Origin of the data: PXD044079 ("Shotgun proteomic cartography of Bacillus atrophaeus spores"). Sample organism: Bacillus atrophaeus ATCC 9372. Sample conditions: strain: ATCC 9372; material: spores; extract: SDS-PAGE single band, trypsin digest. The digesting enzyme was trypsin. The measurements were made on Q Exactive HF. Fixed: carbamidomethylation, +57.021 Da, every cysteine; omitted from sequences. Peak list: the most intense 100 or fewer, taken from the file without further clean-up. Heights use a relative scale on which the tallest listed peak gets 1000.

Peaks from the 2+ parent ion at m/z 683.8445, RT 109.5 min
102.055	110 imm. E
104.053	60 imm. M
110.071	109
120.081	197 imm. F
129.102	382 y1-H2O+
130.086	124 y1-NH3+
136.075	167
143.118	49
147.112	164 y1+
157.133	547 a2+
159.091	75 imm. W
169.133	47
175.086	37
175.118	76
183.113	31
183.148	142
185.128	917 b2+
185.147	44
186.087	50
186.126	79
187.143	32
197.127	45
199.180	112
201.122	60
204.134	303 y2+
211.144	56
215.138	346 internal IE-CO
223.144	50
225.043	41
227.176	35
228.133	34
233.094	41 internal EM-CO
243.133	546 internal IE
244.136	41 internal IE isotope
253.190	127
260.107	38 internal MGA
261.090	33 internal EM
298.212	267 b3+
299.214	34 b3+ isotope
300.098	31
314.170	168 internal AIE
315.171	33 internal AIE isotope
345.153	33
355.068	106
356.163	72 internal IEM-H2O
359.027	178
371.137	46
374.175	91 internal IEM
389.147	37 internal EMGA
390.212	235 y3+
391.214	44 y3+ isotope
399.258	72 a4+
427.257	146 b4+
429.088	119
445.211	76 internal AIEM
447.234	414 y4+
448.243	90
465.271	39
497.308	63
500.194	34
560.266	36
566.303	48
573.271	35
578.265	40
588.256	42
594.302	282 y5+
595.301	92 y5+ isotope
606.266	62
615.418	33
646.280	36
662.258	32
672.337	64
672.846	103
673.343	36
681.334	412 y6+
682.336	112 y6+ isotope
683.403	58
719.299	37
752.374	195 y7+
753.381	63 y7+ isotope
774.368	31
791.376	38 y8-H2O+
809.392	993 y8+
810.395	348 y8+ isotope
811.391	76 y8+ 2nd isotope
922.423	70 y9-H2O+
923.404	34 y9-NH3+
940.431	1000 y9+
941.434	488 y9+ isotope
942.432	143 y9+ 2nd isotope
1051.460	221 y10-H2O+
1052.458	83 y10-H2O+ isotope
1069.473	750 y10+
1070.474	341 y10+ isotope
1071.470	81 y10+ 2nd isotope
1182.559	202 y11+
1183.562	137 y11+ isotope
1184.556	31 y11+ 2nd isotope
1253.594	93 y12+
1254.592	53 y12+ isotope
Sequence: LAIEMGASFGWGK
Match probability: 99%
Next best: none found
Modifications: none
Elemental formula: C63H95N15O17S
Calculated monoisotopic mass: 1365.6751 Da
Backbone bonds with an ion: 12 of 12
Precursor neutral mass: 1365.674 Da